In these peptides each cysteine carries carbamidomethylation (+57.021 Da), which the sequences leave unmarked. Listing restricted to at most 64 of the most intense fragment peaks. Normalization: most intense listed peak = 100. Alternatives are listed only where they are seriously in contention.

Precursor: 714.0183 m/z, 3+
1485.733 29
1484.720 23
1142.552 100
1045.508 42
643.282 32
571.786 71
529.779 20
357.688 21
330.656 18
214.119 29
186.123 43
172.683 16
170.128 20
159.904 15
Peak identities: a2 = 186.123, b2 = 214.119, y11++ = 571.786, y10 = 1045.508, y15 = 1484.720, y15 M+1 = 1485.733
Possible identities:
* NVSQGAVPSSAPPVSGGNYSHK (toss-up)
Precursor neutral mass: 2139.033 Da

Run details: Sample organism: Saccharomyces cerevisiae. The study asks when and how the nonsense-mediated mRNA decay factors Upf1, Upf2 and Upf3 associate with ribosomes in yeast. FLAG-tagged wild-type and mutant Upf proteins were immunopurified with their bound ribosomes, and the input and immunopurified ribosome fractions were analysed by mass spectrometry. Biological triplicates of each strain were measured in technical triplicate. Conditions of this sample: method: Orbitrap Fusion Lumos, C-terminal FLAG tag dataset. The proteins were cleaved with trypsin.